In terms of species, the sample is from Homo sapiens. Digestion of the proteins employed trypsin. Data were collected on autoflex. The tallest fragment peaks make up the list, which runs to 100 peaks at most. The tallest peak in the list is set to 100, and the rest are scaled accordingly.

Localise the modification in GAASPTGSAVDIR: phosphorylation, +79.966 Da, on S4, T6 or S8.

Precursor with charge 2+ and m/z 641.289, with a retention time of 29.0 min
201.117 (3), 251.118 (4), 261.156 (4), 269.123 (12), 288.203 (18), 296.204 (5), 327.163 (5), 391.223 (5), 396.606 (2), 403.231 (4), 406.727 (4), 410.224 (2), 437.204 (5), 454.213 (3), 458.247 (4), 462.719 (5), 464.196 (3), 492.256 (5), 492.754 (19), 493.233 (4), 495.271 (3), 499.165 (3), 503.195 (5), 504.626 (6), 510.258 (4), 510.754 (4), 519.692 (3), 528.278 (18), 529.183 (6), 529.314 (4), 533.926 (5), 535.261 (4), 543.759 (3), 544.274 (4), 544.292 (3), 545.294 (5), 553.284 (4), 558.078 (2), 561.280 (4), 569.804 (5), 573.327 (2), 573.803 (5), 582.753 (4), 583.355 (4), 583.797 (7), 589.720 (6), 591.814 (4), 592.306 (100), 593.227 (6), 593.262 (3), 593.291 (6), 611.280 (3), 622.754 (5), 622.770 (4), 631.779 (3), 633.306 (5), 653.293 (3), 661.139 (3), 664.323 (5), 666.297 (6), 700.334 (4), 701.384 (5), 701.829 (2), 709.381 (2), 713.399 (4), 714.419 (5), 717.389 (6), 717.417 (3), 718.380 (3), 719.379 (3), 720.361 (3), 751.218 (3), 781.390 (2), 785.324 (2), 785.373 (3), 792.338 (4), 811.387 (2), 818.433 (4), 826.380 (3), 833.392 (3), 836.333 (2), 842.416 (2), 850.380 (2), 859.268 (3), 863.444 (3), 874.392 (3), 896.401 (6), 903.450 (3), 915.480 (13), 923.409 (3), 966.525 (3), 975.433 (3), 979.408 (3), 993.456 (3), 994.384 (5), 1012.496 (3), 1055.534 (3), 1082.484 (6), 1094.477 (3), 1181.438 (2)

Checked against y9 2+ at 458.247, y8 at 818.433 and y9 at 915.480: S4 fits, no fit for T6. The assignment to S4 agrees with y9 2+ at 458.247, y7 at 717.389 and y9 at 915.480, while the assignment to S8 does not. The position is S4, as in GAAS[+79.9663]PTGSAVDIR.

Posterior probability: 0.99
Assigned peaks:
288.203,y2
403.231,y3
573.327,y5
717.389,y7
818.433,y8
915.480,y9
458.247,y9 2+
1082.484,y10
994.384,b11
492.754,y10-H3PO4 2+
1055.534,y11-H3PO4
528.278,y11-H3PO4 2+
269.123,b4-H3PO4
611.280,b8-H3PO4
781.390,b10-H3PO4
896.401,b11-H3PO4
592.306,precursor-H3PO4 2+